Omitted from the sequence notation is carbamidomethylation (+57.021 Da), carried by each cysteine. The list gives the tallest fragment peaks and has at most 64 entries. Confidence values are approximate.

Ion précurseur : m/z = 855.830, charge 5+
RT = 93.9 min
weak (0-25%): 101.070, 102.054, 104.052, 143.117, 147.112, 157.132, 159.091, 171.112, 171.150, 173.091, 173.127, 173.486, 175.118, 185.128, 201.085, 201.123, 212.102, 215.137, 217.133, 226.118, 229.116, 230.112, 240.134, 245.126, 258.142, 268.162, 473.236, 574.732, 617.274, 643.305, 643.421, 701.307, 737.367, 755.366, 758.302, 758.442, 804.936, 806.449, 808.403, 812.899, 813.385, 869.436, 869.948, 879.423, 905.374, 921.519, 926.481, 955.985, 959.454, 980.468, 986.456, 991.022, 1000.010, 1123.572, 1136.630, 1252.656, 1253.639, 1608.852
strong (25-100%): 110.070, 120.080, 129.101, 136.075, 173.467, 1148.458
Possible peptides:
1. VENHYDFQDIASVVALTQTYATAEPFIDSKYDIRVQK (probable, 90%)
Mods: none; Elemental formula: C193H292N48O62; Monoisotopic mass: 4274.1172 Da; Cleavages seen: 11 of 36; Protein match: Synapsin-2 (SYN2, Q92777); Position in protein: 282-318; Species: Homo sapiens; Measured neutral mass: 4274.114 Da
Peak annotations: 101.070 [Imm-Q]; 102.054 [Imm-E]; 110.070 [Imm-H]; 120.080 [Imm-F]; 129.101 [y1-H2O]; 136.075 [Imm-Y]; 147.112 [y1]; 201.123 [a2]; 229.116 [b2]; 258.142 [y2-NH3]; 473.236 [internal PFID]; 574.732 [b9²⁺]; 643.421 [y5]; 701.307 [b12-H2O²⁺]; 758.302 [b6]; 758.442 [y6]; 804.936 [y13²⁺]; 905.374 [b7]; 921.519 [y7]; 991.022 [y17²⁺]; 1136.630 [y9]; 1148.458 [b9]; 1608.852 [y13]

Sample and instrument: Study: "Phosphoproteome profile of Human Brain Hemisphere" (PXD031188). Biological source: Homo sapiens. The sample was digested using trypsin. Peptides were fragmented with HCD and the spectra were recorded on Orbitrap Fusion.